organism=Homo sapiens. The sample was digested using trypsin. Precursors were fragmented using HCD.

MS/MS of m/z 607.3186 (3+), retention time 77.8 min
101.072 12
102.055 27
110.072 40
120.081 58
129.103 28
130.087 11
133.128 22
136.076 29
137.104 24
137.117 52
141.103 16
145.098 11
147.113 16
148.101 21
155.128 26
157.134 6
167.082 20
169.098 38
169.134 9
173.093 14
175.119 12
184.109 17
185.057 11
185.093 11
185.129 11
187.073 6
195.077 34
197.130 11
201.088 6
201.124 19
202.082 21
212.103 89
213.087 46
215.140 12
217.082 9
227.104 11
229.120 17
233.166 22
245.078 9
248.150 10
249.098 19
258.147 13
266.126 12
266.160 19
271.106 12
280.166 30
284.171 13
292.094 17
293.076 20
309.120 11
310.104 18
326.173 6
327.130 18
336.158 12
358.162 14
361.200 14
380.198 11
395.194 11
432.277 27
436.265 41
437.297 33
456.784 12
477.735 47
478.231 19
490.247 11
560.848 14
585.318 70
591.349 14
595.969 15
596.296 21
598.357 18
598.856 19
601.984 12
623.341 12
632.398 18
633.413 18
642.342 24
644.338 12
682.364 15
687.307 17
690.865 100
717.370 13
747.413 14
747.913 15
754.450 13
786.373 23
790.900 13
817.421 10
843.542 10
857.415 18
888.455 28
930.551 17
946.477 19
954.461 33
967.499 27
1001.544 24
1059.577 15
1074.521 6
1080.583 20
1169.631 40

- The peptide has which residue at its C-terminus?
  Lysine (K)

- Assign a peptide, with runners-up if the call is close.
  NPDIPNPALAQREEQK (secure)

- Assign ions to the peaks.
  147.11: y1 +K, 817.42: y6, 888.46: y7 +A, 1001.54: y8 +L, 1169.63: y10 +PA, 585.32: y10++, 642.34: y11++ +N, 690.87: y12++ +P, 747.41: y13++ +I, 212.10: b2 +NP, 327.13: b3 +D, 644.34: b12++, 129.10: y1-H2O, 130.09: y1-NH3, 258.15: y2-NH3, 195.08: b2-NH3, 309.12: b3-H2O, 310.10: b3-NH3, 184.11: a2, 326.17: int. PDI, 101.07: imm(Q), 102.06: imm(E), 747.91: y13++ iso1

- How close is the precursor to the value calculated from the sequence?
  +6.3 ppm, based on a calculated m/z of 607.3148.

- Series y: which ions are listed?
  y1, y6, y7, y8, y10, y11, y12 and y13.

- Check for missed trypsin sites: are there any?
  Yes, 1: after R12.

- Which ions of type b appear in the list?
  b2, b3 and b12.